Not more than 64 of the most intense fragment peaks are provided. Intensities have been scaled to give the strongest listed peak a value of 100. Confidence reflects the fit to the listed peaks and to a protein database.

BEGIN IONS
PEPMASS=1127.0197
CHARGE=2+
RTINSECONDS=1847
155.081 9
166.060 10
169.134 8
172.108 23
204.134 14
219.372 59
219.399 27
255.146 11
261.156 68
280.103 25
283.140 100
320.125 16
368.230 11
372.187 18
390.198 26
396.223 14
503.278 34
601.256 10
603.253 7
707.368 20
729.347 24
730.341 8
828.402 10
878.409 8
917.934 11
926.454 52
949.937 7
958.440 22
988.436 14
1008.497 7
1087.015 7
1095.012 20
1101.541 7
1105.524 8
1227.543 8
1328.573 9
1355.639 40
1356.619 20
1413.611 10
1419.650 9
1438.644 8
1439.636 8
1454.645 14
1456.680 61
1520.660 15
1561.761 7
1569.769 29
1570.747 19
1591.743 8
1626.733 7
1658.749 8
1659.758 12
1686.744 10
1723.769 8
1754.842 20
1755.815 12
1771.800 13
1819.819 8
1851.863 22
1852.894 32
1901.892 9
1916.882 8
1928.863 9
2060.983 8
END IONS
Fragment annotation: none
Top candidate: no peptide assigned
Precursor neutral mass: 2252.025 Da

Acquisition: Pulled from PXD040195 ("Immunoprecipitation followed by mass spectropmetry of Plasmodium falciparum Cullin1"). The sample was obtained from Plasmodium falciparum 3D7. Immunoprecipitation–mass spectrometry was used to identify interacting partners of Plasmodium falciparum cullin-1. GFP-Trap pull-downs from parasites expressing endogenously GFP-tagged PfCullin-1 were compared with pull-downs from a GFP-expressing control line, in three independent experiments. The sample was digested using trypsin. Fragmentation: HCD; instrument: Q Exactive HF.